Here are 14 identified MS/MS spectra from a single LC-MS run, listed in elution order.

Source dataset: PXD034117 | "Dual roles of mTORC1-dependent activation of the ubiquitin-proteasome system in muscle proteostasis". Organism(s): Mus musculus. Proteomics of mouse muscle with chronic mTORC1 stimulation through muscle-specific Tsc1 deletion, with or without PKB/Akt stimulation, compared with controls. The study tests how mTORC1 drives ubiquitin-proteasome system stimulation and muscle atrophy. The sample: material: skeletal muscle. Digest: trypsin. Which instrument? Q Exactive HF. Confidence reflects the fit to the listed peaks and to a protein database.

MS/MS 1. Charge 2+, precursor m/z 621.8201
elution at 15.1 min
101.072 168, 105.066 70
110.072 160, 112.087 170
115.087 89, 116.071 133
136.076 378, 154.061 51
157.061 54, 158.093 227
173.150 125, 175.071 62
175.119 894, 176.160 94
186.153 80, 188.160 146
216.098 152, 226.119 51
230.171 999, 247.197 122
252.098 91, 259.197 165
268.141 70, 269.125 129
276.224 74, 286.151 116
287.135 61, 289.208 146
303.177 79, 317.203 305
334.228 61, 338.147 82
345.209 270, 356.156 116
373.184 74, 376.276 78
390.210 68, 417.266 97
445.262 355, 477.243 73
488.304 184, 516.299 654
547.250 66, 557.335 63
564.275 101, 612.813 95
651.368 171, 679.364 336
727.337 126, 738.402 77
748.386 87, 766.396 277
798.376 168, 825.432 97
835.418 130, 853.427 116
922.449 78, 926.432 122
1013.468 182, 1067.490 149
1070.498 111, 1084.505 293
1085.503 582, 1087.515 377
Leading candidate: (tmt)-SQAYSSSQR (0.99)
Bond coverage: 8 of 8
Residues whose order the peaks leave open: none
Annotation:
  101.072 immonium Q
  112.087 immonium R-NH3
  136.076 immonium Y
  157.061 int SS-H2O
  158.093 y1-NH3
  175.071 int SS
  175.119 y1
  216.098 int SQ
  230.171 whole tag
  286.151 y2-NH3
  289.208 a1
  303.177 y2
  317.203 b1
  373.184 y3-NH3
  390.210 y3
  417.266 a2
  445.262 b2
  477.243 y4
  488.304 a3
  516.299 b3
  547.250 y5-NH3
  564.275 y5
  612.813 parent-H2O^2
  651.368 a4
  679.364 b4
  727.337 y6
  738.402 a5
  748.386 b5-H2O
  766.396 b5
  798.376 y7
  825.432 a6
  835.418 b6-H2O
  853.427 b6
  922.449 b7-H2O
  926.432 y8

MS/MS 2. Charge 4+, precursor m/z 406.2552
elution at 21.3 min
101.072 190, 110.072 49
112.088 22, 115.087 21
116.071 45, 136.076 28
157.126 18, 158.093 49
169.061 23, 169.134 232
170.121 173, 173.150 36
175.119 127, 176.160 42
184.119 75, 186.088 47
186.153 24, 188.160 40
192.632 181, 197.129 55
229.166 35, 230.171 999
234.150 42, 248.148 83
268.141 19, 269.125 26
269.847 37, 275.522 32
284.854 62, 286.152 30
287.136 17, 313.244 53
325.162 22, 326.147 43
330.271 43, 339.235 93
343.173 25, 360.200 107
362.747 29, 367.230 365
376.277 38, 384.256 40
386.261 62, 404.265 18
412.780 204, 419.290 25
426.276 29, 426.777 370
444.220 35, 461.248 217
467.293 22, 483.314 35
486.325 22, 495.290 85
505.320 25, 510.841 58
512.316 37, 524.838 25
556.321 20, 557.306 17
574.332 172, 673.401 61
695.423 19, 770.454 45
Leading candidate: (tmt)-HQK(tmt)PVLTGQR (0.99)
Bond coverage: 8 of 9
Residues whose order the peaks leave open: G8-Q9
Annotation:
  101.072 immonium Q
  110.072 immonium H
  112.088 immonium R-NH3
  158.093 y1-NH3
  169.134 int PV-CO
  175.119 y1
  184.119 b1^2
  186.088 int GQ
  197.129 int PV
  230.171 whole tag
  248.148 b2^2
  269.125 int TGQ-H2O
  284.854 b3^3
  286.152 y2-NH3
  287.136 int TGQ
  339.235 a1
  343.173 y3-NH3
  360.200 y3
  367.230 b1
  426.777 b3^2
  444.220 y4-NH3
  461.248 y4
  467.293 a2
  486.325 int QK(tmt)
  495.290 b2
  524.838 b5^2
  556.321 y5-H2O
  557.306 y5-NH3
  574.332 y5
  673.401 y6
  770.454 y7

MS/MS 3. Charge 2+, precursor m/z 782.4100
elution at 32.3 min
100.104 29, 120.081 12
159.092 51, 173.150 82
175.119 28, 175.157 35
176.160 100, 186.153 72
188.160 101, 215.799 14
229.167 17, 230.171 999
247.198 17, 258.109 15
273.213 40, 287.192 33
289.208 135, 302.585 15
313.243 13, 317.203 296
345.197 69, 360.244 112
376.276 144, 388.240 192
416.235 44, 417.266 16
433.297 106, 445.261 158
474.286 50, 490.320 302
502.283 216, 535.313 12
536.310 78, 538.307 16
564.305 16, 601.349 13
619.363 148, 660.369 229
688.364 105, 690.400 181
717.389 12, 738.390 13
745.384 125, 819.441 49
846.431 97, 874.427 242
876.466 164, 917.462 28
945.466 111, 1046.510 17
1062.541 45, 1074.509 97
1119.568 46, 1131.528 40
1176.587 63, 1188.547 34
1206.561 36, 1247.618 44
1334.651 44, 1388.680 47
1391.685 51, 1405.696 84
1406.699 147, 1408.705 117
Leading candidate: (tmt)-SAGGWGEAEGGK(tmt) (0.90)
Bond coverage: 11 of 11
Residues whose order the peaks leave open: none
Annotation:
  159.092 immonium W
  230.171 whole tag
  258.109 int GEA
  289.208 a1
  317.203 b1
  360.244 a2
  376.276 y1
  388.240 b2
  417.266 a3
  433.297 y2
  445.261 b3
  474.286 a4
  490.320 y3
  502.283 b4
  601.349 y4-H2O
  619.363 y4
  660.369 a5
  688.364 b5
  690.400 y5
  717.389 a6
  745.384 b6
  819.441 y6
  846.431 a7
  874.427 b7
  876.466 y7
  945.466 b8
  1046.510 a9
  1062.541 y8
  1074.509 b9
  1119.568 y9
  1131.528 b10
  1176.587 y10
  1188.547 b11
  1247.618 y11

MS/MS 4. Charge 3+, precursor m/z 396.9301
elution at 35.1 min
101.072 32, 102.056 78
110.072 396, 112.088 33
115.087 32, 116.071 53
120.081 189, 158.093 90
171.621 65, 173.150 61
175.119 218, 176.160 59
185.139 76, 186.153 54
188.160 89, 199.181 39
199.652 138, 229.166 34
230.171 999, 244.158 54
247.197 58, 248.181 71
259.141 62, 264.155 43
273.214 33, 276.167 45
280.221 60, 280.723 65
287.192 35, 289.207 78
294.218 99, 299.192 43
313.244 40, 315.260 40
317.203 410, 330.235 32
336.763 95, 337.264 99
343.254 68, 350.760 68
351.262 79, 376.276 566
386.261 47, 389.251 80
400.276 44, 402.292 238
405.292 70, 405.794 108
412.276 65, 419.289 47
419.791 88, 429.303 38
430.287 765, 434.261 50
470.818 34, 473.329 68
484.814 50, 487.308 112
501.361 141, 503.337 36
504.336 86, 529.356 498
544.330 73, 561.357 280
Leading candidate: (tmt)-SLVVGQK(tmt) (0.98)
Bond coverage: 6 of 6
Residues whose order the peaks leave open: none
Annotation:
  101.072 immonium Q
  230.171 whole tag
  244.158 y2-NH3^2
  289.207 a1
  317.203 b1
  376.276 y1
  402.292 a2
  412.276 b2-H2O
  430.287 b2
  487.308 y2-NH3
  501.361 a3
  504.336 y2
  529.356 b3
  544.330 y3-NH3
  561.357 y3

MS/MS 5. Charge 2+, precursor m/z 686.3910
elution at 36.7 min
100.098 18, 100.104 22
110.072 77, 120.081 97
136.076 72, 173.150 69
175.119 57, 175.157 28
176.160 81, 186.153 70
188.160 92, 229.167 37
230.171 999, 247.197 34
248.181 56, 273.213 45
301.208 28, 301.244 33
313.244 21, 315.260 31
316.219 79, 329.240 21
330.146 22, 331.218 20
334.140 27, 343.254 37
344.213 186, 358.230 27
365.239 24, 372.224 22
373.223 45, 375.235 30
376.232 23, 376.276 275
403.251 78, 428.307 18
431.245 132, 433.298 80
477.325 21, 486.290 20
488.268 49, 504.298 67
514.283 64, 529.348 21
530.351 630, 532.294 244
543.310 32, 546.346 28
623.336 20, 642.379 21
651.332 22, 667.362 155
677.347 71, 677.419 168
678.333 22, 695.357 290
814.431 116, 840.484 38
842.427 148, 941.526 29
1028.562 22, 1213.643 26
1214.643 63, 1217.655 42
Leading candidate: (tmt)-NSTYFPGK(tmt) (0.99)
Bond coverage: 7 of 7
Residues whose order the peaks leave open: none
Annotation:
  120.081 immonium F
  136.076 immonium Y
  230.171 whole tag
  316.219 a1
  344.213 b1
  376.276 y1
  403.251 a2
  431.245 b2
  433.298 y2
  504.298 a3
  514.283 b3-H2O
  530.351 y3
  532.294 b3
  667.362 a4
  677.347 b4-H2O
  677.419 y4
  678.333 b4-NH3
  695.357 b4
  814.431 a5
  840.484 y5
  842.427 b5
  941.526 y6
  1028.562 y7

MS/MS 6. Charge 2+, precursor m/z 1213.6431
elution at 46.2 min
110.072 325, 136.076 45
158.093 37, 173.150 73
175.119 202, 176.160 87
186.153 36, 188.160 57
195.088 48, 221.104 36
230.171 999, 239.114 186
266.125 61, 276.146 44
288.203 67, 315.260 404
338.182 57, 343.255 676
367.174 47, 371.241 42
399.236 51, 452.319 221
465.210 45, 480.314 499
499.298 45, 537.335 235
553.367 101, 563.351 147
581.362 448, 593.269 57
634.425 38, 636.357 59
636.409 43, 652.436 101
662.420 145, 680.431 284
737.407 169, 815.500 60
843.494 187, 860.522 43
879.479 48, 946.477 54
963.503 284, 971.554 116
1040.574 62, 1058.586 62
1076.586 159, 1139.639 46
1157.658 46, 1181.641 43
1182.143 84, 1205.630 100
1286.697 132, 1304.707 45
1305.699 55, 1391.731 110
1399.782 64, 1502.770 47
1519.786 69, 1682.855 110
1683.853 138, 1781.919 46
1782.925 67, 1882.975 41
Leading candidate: (tmt)-LHTVYQSVELPETHQM(ox)LR (0.99)
Bond coverage: 12 of 17
Residues whose order the peaks leave open: P11-M16
Annotation:
  110.072 immonium H
  136.076 immonium Y
  158.093 y1-NH3
  175.119 y1
  221.104 int HT-H2O
  230.171 whole tag
  239.114 int HT
  266.125 int HQ
  288.203 y2
  315.260 a1
  338.182 int HTV
  343.255 b1
  367.174 int THQ
  371.241 y3-CH4SO
  452.319 a2
  465.210 int PETH
  480.314 b2
  499.298 y4-CH4SO
  553.367 a3
  563.351 b3-H2O
  581.362 b3
  593.269 int PETHQ
  636.357 y5-CH4SO
  652.436 a4
  662.420 b4-H2O
  680.431 b4
  737.407 y6-CH4SO
  815.500 a5
  843.494 b5
  963.503 y8-CH4SO
  971.554 b6
  1040.574 b7-H2O
  1058.586 b7
  1076.586 y9-CH4SO
  1139.639 b8-H2O
  1157.658 b8
  1181.641 parent-CH4SO^2
  1182.143 parent-CH4SO^2 isotope
  1205.630 y10-CH4SO
  1286.697 b9
  1304.707 y11-CH4SO
  1305.699 y11-CH4SO isotope
  1391.731 y12-CH4SO
  1399.782 b10
  1519.786 y13-CH4SO
  1682.855 y14-CH4SO
  1683.853 y14-CH4SO isotope
  1781.919 y15-CH4SO
  1782.925 y15-CH4SO isotope
  1882.975 y16-CH4SO

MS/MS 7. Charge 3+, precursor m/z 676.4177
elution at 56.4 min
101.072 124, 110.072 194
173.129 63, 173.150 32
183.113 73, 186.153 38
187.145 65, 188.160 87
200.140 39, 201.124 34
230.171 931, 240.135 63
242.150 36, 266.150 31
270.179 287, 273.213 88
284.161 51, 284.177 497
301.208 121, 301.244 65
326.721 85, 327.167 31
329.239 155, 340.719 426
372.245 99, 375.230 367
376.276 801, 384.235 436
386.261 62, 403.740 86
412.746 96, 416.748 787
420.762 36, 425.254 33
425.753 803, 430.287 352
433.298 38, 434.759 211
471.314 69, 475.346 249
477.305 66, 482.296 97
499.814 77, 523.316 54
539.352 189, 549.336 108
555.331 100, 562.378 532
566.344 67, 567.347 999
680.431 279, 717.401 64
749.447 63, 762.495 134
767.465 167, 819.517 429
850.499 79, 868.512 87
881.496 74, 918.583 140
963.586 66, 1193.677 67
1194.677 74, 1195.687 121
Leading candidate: (tmt)-VTHLSTLQVGSLSVK(tmt) (0.99)
Bond coverage: 12 of 14
Residues whose order the peaks leave open: L7-Q8, S11-L12
Annotation:
  101.072 immonium Q
  110.072 immonium H
  173.129 int LS-CO
  183.113 int LS-H2O
  201.124 int LS
  230.171 whole tag
  242.150 int LQ
  284.177 b3^2
  301.244 a1
  329.239 b1
  340.719 b4^2
  375.230 b5-H2O^2
  376.276 y1
  384.235 b5^2
  425.753 b6-H2O^2
  430.287 b2
  434.759 b6^2
  475.346 y2
  482.296 b7-H2O^2
  539.352 a3
  549.336 b3-H2O
  555.331 b8^2
  562.378 y3
  567.347 b3
  680.431 b4
  749.447 b5-H2O
  762.495 y5
  767.465 b5
  819.517 y6
  850.499 b6-H2O
  868.512 b6
  918.583 y7
  963.586 b7-H2O

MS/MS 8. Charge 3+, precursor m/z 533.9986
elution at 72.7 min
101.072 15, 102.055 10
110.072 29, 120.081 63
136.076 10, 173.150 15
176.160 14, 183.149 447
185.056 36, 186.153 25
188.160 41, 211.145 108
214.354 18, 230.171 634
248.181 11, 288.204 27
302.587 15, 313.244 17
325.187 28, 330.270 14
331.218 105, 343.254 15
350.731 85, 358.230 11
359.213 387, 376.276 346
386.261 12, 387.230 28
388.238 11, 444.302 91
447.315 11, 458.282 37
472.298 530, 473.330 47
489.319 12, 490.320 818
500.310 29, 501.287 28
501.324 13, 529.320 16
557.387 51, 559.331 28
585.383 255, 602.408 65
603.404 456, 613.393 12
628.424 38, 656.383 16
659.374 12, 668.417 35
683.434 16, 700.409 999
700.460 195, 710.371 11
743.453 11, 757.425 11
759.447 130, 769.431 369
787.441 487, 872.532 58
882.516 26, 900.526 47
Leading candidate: (tmt)-ELLDSLPLNK(tmt) (0.99)
Bond coverage: 9 of 9
Residues whose order the peaks leave open: none
Annotation:
  102.055 immonium E
  183.149 int LP-CO
  211.145 int LP
  230.171 whole tag
  325.187 int PLN
  331.218 a1
  350.731 y4^2
  359.213 b1
  376.276 y1
  444.302 a2
  472.298 b2
  490.320 y2
  557.387 a3
  585.383 b3
  603.404 y3
  683.434 y4-NH3
  700.409 b4
  700.460 y4
  759.447 a5
  769.431 b5-H2O
  787.441 b5
  872.532 a6
  882.516 b6-H2O
  900.526 b6

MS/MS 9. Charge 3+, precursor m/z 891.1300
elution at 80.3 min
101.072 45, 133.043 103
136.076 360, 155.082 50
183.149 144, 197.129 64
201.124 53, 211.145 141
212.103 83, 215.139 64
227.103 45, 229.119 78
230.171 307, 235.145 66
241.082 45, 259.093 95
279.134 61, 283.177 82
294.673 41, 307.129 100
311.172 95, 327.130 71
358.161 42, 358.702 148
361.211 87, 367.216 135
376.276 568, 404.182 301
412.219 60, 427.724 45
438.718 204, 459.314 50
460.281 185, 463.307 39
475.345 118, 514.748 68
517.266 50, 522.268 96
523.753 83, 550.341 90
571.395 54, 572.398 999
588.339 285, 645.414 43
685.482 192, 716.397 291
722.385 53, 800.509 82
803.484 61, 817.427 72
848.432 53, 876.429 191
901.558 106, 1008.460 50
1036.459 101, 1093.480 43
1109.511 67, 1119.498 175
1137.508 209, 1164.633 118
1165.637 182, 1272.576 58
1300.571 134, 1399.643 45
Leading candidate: (tmt)-MVQQC(cam)C(cam)TYVEEITDLPVK(tmt) (0.99)
Bond coverage: 15 of 17
Residues whose order the peaks leave open: E10-I12
Annotation:
  101.072 immonium Q
  133.043 immonium C(cam)
  136.076 immonium Y
  183.149 int LP-CO
  197.129 int PV
  201.124 int VE-CO
  211.145 int LP
  215.139 int IT
  229.119 int VE
  230.171 whole tag
  241.082 int EE-H2O
  259.093 int EE
  358.161 int VEE
  361.211 b1
  376.276 y1
  460.281 b2
  475.345 y2
  572.398 y3
  588.339 b3
  685.482 y4
  716.397 b4
  800.509 y5
  848.432 a5
  876.429 b5
  901.558 y6
  1008.460 a6
  1036.459 b6
  1109.511 a7
  1119.498 b7-H2O
  1137.508 b7
  1272.576 a8
  1300.571 b8
  1399.643 b9

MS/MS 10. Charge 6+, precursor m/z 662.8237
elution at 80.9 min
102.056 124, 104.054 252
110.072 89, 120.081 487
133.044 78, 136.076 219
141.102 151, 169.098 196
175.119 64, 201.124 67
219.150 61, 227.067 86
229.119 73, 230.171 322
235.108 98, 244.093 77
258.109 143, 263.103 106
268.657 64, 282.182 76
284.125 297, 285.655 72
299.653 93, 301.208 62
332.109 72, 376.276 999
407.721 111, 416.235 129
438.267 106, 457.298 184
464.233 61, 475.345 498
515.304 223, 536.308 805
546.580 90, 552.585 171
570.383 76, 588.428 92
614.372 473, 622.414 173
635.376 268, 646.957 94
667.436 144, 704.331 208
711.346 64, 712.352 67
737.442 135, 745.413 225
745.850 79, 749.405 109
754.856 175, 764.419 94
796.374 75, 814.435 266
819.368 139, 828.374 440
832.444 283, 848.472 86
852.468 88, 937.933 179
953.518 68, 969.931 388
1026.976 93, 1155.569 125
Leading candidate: (tmt)-AHC(cam)LSEVEHDTM(ox)PADLPAIAADFVEDQEVC(cam)K(tmt) (0.90)
Bond coverage: 13 of 30
Residues whose order the peaks leave open: L4-E6, V7-E8, H9-D10, P13-D15, L16-Q27
Annotation:
  102.056 immonium E
  104.054 immonium M
  110.072 immonium H
  120.081 immonium F
  133.044 immonium C(cam)
  141.102 int PA-CO
  169.098 int PA
  201.124 int LS
  229.119 int EV
  230.171 whole tag
  235.108 int DF-CO
  244.093 int DQ
  258.109 int QE
  263.103 int DF
  268.657 y2^2
  282.182 int LPA
  284.125 int PAD
  299.653 b3^2
  301.208 b1
  376.276 y1
  438.267 b2
  464.233 b6^2
  536.308 y2
  552.585 b12^3
  635.376 y3
  646.957 b15^3
  704.331 b10^2
  745.850 b11-H2O^2
  754.856 b11^2
  764.419 y4
  819.368 b12-H2O^2
  828.374 b12^2
  969.931 b15^2
  1155.569 b8
Likely also present: (tmt)-ADVVMSMATDDFVK(tmt), charge 3, m/z 663.02; its peaks: b2 416.235, y2 475.345, b3 515.304, b4 614.372, y3 622.414, y4 737.442, b5 745.413, b6 832.444, y5 852.468, y6 953.518

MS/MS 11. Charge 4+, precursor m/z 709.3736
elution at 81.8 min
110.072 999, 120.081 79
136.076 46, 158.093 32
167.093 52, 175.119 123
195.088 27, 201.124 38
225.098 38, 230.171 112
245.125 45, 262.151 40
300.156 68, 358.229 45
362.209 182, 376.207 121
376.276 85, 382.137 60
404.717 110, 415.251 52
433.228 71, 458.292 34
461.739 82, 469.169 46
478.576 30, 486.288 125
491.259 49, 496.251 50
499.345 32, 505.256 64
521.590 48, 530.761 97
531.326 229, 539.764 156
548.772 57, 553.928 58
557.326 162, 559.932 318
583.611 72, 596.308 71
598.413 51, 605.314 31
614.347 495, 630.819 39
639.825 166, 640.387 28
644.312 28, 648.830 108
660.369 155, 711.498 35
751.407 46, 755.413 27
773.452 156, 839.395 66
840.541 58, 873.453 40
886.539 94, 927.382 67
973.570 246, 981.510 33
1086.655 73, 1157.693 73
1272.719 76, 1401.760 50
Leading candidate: (tmt)-QGAAGHGGGSSLSHEDALSLLEGLVSR (0.99)
Bond coverage: 24 of 26
Residues whose order the peaks leave open: G23-V25
Annotation:
  110.072 immonium H
  158.093 y1-NH3
  167.093 int GH-CO
  175.119 y1
  195.088 int GH
  201.124 int SL
  225.098 int SH
  230.171 whole tag
  245.125 y2-NH3
  262.151 y2
  300.156 int DAL
  358.229 b1
  376.207 b6^2
  382.137 int HED
  404.717 b7^2
  415.251 b2
  433.228 b8^2
  458.292 a3
  461.739 b9^2
  469.169 int SHED
  478.576 b14^3
  486.288 b3
  496.251 b10-H2O^2
  505.256 b10^2
  521.590 b15^3
  531.326 y5
  539.764 b11-H2O^2
  548.772 b11^2
  557.326 b4
  559.932 b16^3
  583.611 b17^3
  596.308 b12-H2O^2
  605.314 b12^2
  614.347 b5
  639.825 b13-H2O^2
  648.830 b13^2
  660.369 y6
  751.407 b6
  773.452 y7
  839.395 b16^2
  886.539 y8
  973.570 y9
  1086.655 y10
  1157.693 y11
  1272.719 y12
  1401.760 y13
Likely also present: (tmt)-VIGVLEPLPPEDYTK(tmt), charge 3, m/z 710.09; its peaks: y1 376.276, b3 499.345, b4 598.413, y3 640.387, b5 711.498, y4 755.413, b6 840.541, y6 981.510

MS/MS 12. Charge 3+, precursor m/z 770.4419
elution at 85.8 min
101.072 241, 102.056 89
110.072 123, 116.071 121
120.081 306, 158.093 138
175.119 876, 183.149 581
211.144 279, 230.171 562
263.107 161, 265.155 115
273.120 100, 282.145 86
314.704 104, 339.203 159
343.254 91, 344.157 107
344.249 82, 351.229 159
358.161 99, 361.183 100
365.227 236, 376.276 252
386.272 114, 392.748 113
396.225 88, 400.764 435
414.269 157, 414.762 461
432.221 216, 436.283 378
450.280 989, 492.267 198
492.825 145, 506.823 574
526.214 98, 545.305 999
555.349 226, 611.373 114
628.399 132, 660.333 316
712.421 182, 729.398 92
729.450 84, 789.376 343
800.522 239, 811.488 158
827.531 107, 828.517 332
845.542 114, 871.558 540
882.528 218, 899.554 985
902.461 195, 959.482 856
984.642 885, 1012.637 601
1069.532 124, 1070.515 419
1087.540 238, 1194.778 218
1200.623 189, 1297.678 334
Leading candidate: (tmt)-RLETVALPLQGLEDLAADR (0.99)
Bond coverage: 16 of 18
Residues whose order the peaks leave open: L2-E3, A17-D18
Annotation:
  101.072 immonium Q
  102.056 immonium E
  158.093 y1-NH3
  175.119 y1
  183.149 int LP-CO
  211.144 int LP
  230.171 whole tag
  273.120 y2-NH3
  314.704 b3^2
  339.203 int PLQ
  344.157 y3-NH3
  358.161 int LED
  361.183 y3
  365.227 b4^2
  386.272 b1
  396.225 int PLQG
  414.762 b5^2
  432.221 y4
  450.280 b6^2
  506.823 b7^2
  545.305 y5
  555.349 b8^2
  611.373 b3-NH3
  628.399 b3
  660.333 y6
  712.421 b4-NH3
  729.450 b4
  789.376 y7
  800.522 a5
  811.488 b5-NH3
  828.517 b5
  871.558 a6
  882.528 b6-NH3
  899.554 b6
  902.461 y8
  959.482 y9
  984.642 a7
  1012.637 b7
  1069.532 y10-H2O
  1070.515 y10-NH3
  1087.540 y10
  1200.623 y11
  1297.678 y12

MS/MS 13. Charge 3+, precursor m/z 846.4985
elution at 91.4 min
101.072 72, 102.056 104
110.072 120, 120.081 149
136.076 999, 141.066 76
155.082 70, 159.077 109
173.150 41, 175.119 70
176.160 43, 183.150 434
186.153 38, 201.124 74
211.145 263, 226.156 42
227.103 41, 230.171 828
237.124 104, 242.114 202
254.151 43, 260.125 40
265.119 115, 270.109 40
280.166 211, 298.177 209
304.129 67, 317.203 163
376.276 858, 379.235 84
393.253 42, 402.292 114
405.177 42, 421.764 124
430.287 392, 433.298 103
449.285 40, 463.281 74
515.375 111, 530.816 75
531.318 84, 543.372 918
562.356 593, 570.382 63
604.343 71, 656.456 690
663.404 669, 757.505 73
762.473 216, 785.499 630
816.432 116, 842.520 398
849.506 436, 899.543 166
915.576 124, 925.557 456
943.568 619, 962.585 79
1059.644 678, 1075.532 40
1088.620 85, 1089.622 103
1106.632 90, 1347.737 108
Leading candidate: (tmt)-SIILEGTYTGTLPISVTWK(tmt) (0.99)
Bond coverage: 15 of 18
Residues whose order the peaks leave open: T9-L12
Annotation:
  102.056 immonium E
  136.076 immonium Y
  141.066 int GT-H2O
  159.077 int GT
  183.150 int LP-CO
  201.124 int IS
  211.145 int LP
  230.171 whole tag
  237.124 int TY-CO
  242.114 int TGT-H2O
  260.125 int TGT
  265.119 int TY
  280.166 int PIS-H2O
  298.177 int PIS
  317.203 b1
  376.276 y1
  402.292 a2
  430.287 b2
  515.375 a3
  543.372 b3
  562.356 y2
  656.456 b4
  663.404 y3
  757.505 a5
  762.473 y4
  785.499 b5
  842.520 b6
  849.506 y5
  915.576 a7
  925.557 b7-H2O
  943.568 b7
  962.585 y6
  1059.644 y7
  1088.620 b8-H2O
  1089.622 b8-H2O isotope
  1106.632 b8
  1347.737 b11-H2O

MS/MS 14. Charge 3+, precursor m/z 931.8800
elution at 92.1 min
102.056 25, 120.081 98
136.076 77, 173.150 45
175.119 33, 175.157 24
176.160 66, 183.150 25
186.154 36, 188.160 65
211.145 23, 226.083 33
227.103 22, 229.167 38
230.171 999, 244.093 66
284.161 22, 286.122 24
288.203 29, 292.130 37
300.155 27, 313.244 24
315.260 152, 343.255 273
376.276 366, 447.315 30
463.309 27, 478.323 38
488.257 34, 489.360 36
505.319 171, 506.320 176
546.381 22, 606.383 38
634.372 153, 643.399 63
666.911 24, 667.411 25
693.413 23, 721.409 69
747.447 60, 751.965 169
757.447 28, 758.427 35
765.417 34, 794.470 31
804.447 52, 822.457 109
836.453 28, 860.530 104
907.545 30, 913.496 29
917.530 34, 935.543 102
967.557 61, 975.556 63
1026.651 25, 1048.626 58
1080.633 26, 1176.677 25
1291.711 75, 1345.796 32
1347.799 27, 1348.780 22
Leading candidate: (tmt)-LYQSTLLQDGLK(tmt)DLLEEK(tmt) (0.99)
Bond coverage: 16 of 17
Residues whose order the peaks leave open: G10-L11
Annotation:
  102.056 immonium E
  136.076 immonium Y
  230.171 whole tag
  244.093 int QD
  292.130 int YQ
  315.260 a1
  343.255 b1
  376.276 y1
  478.323 a2
  505.319 y2
  506.320 b2
  606.383 a3
  634.372 b3
  643.399 int DGLK(tmt)
  666.911 y7^2
  667.411 y7^2 isotope
  693.413 a4
  721.409 b4
  747.447 y4
  751.965 y9^2
  804.447 b5-H2O
  822.457 b5
  860.530 y5
  907.545 a6
  917.530 b6-H2O
  935.543 b6
  967.557 b13^2
  975.556 y6
  1048.626 b7
  1080.633 b15^2
  1176.677 b8
  1291.711 b9